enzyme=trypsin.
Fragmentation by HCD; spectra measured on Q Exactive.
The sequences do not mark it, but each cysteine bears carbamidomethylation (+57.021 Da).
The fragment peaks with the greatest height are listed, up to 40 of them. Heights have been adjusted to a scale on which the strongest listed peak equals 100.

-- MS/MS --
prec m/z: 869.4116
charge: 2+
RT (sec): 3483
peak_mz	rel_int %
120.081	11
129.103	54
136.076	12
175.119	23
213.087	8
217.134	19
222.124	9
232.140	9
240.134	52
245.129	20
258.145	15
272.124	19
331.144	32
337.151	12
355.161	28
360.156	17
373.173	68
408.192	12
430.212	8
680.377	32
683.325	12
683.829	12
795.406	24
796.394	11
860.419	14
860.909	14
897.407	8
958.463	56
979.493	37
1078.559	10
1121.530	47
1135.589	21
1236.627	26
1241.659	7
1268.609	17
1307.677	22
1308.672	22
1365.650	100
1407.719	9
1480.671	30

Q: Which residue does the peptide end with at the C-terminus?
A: Arginine [R].

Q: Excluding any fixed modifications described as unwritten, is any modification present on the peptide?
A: No, nothing to report.

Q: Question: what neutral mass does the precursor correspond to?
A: Neutral mass: 1736.809 Da; formula: (m/z − 1.00728) × 2.

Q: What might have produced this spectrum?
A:
#1 EKDPFYYDYQTLR (confidence 99%)

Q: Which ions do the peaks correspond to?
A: 175.119 [y1], 680.377 [y5], 795.406 [y6], 958.463 [y7], 1121.530 [y8], 1268.609 [y9], 1365.650 [y10], 683.325 [y10²⁺], 1480.671 [y11], 258.145 [b2], 373.173 [b3], 240.134 [b2-H2O], 355.161 [b3-H2O], 860.909 [p-NH3²⁺], 213.087 [internal DP], 217.134 [internal PF-CO], 245.129 [internal PF], 360.156 [internal DPF], 408.192 [internal PFY], 120.081 [imm F], 136.076 [imm Y], 683.829 [y10²⁺+i]
Probably mixed in: MAQVATGVGSNQITFGR, charge 2, m/z 868.94; its peaks: 232.140 [y2], 331.144 [b3], 430.212 [b4], 979.493 [y9], 1078.559 [y10], 1135.589 [y11], 1307.677 [y13]